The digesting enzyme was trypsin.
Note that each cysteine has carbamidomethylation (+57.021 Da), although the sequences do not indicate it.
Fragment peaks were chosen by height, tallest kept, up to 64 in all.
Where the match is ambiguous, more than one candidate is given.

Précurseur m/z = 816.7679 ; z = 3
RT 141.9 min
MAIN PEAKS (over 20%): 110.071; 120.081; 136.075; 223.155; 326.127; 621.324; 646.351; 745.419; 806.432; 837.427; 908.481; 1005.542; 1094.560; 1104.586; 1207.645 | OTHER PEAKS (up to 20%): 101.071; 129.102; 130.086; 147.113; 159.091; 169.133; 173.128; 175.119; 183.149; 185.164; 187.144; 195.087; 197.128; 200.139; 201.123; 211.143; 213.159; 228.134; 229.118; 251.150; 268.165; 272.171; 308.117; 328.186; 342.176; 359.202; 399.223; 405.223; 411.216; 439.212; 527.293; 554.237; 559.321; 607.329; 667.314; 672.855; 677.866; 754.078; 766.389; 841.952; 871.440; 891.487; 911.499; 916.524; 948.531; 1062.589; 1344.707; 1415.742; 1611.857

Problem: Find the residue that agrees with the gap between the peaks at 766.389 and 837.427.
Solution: A residue mass of 71.037, that of alanine (A), matches the observed gap of 71.038.

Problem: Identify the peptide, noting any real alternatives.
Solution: MGHIDLVAPVAHIWYVSSLPSR, secure

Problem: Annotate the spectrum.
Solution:
- 1094.560: y_9
- 110.071: immonium H
- 326.127: b_3
- 908.481: y_8
- 1207.645: y_10
- 621.324: b_12++
- 136.075: immonium Y
- 837.427: b_8
- 806.432: y_14++
- 745.419: y_7
- 646.351: y_6
- 223.155: int. HI-CO
- 1005.542: y_18++
- 1104.586: b_11
- 554.237: b_5
- 251.150: int. HI
- 841.952: y_15++
- 766.389: b_7
- 229.118: int. ID
- 359.202: y_3
- 175.119: y_1
- 411.216: a_4
- 268.165: int. VAP
- 1611.857: y_14
- 439.212: b_4
- 1344.707: y_11
- 201.123: int. SL
- 213.159: int. LV
- 677.866: b_13++
- 183.149: int. LP-CO
- 228.134: y_4-NH3++
- 159.091: immonium W
- 672.855: y_11++
- 328.186: int. DLV
- 342.176: y_3-NH3
- 185.164: int. LV-CO
- 559.321: y_5
- 405.223: int. PVAH
- 169.133: int. PV-CO
- 891.487: y_16++
- 211.143: int. LP
- 399.223: int. DLVA
- 195.087: int. GH
- 173.128: int. SL-CO
- 197.128: int. PV
- 1415.742: y_12
- 308.117: b_3-H2O
- 754.078: y_20+++